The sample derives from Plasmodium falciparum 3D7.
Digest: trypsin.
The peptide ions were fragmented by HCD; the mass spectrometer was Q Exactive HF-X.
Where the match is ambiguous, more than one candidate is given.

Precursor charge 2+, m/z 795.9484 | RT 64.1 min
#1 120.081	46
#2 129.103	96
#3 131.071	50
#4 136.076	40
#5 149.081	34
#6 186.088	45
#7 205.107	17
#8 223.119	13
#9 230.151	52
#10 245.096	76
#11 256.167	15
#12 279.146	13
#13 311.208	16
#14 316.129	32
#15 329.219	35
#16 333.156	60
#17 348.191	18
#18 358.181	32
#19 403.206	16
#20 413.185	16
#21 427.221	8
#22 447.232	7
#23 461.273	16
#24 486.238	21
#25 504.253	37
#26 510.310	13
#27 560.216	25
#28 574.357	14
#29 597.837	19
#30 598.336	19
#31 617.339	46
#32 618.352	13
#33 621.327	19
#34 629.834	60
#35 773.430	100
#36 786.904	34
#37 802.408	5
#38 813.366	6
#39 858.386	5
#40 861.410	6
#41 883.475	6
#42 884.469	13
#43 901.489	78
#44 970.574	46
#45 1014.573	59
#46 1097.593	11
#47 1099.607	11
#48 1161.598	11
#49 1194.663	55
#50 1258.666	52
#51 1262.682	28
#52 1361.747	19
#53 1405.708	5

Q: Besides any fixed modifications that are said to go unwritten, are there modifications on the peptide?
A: Negative.

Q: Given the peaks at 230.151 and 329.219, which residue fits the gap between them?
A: A gap of 99.068 fits valine (V), residue mass 99.068.

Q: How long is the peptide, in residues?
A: 14 residues.

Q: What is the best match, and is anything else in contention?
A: TKVYEPLWLIGSGK
Confidence in the match: 99%
Also possible: none in contention

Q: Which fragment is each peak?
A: 129.10 [y1-H2O+], 136.08 [imm Y], 230.15 [b2+], 311.21 [b3-H2O+], 329.22 [b3+], 348.19 [y4+], 461.27 [y5+], 574.36 [y6+], 621.33 [b5+], 970.57 [y9+], 1262.68 [y11+], 1361.75 [y12+]
Looks chimeric with: QGFPM[Oxidation]IQGVLTNNR (2+, m/z 795.91): 186.09 [b2+], 333.16 [b3+], 403.21 [y3+], 504.25 [y4+], 617.34 [y5+], 773.43 [y7+], 901.49 [y8+], 1014.57 [y9+], 1258.67 [y11+]